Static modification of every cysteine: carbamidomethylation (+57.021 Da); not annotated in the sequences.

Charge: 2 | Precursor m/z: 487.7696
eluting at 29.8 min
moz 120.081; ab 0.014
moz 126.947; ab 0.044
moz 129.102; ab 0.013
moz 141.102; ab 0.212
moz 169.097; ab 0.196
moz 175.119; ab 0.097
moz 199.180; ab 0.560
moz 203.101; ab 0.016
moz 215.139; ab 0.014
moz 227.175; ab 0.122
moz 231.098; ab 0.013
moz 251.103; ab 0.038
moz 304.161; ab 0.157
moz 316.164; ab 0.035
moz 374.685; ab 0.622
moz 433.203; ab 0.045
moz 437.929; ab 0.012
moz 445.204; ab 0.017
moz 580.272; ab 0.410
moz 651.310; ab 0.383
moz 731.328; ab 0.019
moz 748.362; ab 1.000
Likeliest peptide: IIPAFEER
Probability: 99%
Mods: none
Chemical formula: C45H71N11O13
Monoisotopic mass: 973.5233 Da
Matched intensity: 96%
Cleavages seen: 6 of 7
Protein match: alpha-L-fucosidase (AWC38_SpisGene2527, A0A2B4SVM0)
Taxon: Stylophora pistillata
Residues the ladder does not order: none
What each peak is: immonium F = 120.081, PA-CO internal = 141.102, PA internal = 169.097, y1 = 175.119, a2 = 199.180, b2 = 227.175, y2 = 304.161, PAF internal = 316.164, y6++ = 374.685, y3 = 433.203, PAFE internal = 445.204, y4 = 580.272, y5 = 651.310, y6-NH3 = 731.328, y6 = 748.362

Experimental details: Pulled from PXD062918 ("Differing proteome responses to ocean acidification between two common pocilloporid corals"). The sample was prepared from Stylophora pistillata. Tissue lysed in 5% SDS buffer with grinding and sonication, reduced (DTT), alkylated (IAA), ethanol-precipitated, digested with trypsin, C18 SPE desalted; label-free LC-MS/MS on Q Exactive HF (P. damicornis) and Orbitrap Fusion Lumos. Sample details: material: whole body tissue; treatment: seawater pCO2 ~940 ppm; time: 62 days; medium: seawater at 28 C; method: Q Exactive HF, label-free. Protease: trypsin. Fragmentation used: HCD.